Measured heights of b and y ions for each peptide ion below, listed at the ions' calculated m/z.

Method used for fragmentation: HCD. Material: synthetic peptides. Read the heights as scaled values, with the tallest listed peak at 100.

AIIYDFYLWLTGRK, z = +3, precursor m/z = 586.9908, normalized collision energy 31
787.922 : 100 [y12++]
731.380 : 80 [y11++]
185.128 : 49 [b2]
760.446 : 45 [y6]
649.848 : 38 [y10++]
574.367 : 27 [y5]
873.531 : 25 [y7]
461.276 : 23 [b4]
461.283 : 23 [y4]
592.335 : 21 [y9++]
1036.594 : 14 [y8]
1298.682 : 11 [b10]
1298.689 : 11 [y10]
360.235 : 9 [y3]
298.213 : 9 [b3]
147.113 : 7 [y1]
518.801 : 7 [y8++]
1183.662 : 6 [y9]
380.727 : 3 [y6++]
437.269 : 3 [y7++]
844.464 : 2 [y13++]

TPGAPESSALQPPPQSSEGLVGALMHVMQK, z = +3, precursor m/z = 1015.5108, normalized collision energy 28
1003.514 : 100 [y19++]
1039.505 : 47 [b11]
1014.522 : 16 [y9]
954.987 : 13 [y18++]
327.166 : 12 [b4]
1359.683 : 8 [y26++]
911.447 : 8 [b10]
1113.591 : 8 [y10]
642.339 : 6 [y5]
642.352 : 6 [y12++]
798.363 : 6 [b9]
773.380 : 6 [y6]
406.212 : 5 [y3]
906.461 : 5 [y17++]
1283.696 : 4 [y12]
1246.635 : 4 [y24++]
957.501 : 3 [y8]
256.129 : 3 [b3]
557.299 : 3 [y10++]
886.464 : 3 [y7]
1412.739 : 3 [y13]
1067.543 : 3 [y20++]
505.280 : 2 [y4]
147.113 : 2 [y1]
1499.771 : 2 [y14]
553.262 : 2 [b6]
1136.558 : 2 [b12]
275.171 : 2 [y2]
199.108 : 2 [b2]
1811.914 : 2 [y17]
750.389 : 2 [y14++]
727.326 : 2 [b8]
640.294 : 2 [b7]
507.765 : 1 [y9++]
479.254 : 1 [y8++]

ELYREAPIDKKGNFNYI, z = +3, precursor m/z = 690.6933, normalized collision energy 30
888.457 : 100 [b15++]
762.378 : 94 [b6]
295.165 : 83 [y2]
132.102 : 34 [y1]
1087.542 : 32 [b9]
831.436 : 31 [b14++]
969.989 : 28 [b16++]
430.219 : 28 [b7++]
381.693 : 23 [b6++]
972.515 : 19 [b8]
672.370 : 14 [b11++]
492.269 : 12 [y8++]
757.902 : 11 [b13++]
243.134 : 8 [b2]
1098.558 : 8 [y9]
1215.637 : 6 [b10]
855.436 : 6 [y7]
654.851 : 6 [y11++]
700.880 : 5 [b12++]
562.298 : 5 [b4]
983.531 : 4 [y8]
914.473 : 4 [y15++]
832.941 : 3 [y14++]
409.208 : 3 [y3]
346.174 : 2 [b5++]
859.431 : 2 [b7]
486.761 : 2 [b8++]
549.783 : 2 [y9++]
1343.732 : 2 [b11]
1211.642 : 2 [y10]
608.322 : 1 [b10++]

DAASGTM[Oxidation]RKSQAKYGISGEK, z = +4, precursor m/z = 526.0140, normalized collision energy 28
638.995 : 100 [y18+++]
615.316 : 53 [y17+++]
187.071 : 24 [b2]
586.305 : 15 [y16+++]
258.108 : 6 [b3]
662.674 : 3 [y19+++]
147.113 : 3 [y1]
590.314 : 2 [y6]
753.378 : 2 [y7]
652.314 : 2 [b19+++]
674.836 : 2 [b13++]
567.298 : 1 [y15+++]
345.140 : 1 [b4]
377.193 : 1 [y7++]
420.209 : 1 [y4]
504.581 : 1 [b14+++]
884.936 : 1 [b17++]
333.177 : 1 [y3]

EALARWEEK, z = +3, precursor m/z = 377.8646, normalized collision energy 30
409.711 : 100 [y6++]
466.253 : 40 [y7++]
147.113 : 28 [y1]
276.155 : 22 [y2]
374.193 : 17 [y5++]
501.772 : 7 [y8++]
818.416 : 6 [y6]
591.277 : 6 [y4]
727.389 : 4 [b6]
405.198 : 3 [y3]
747.378 : 2 [y5]
856.431 : 2 [b7]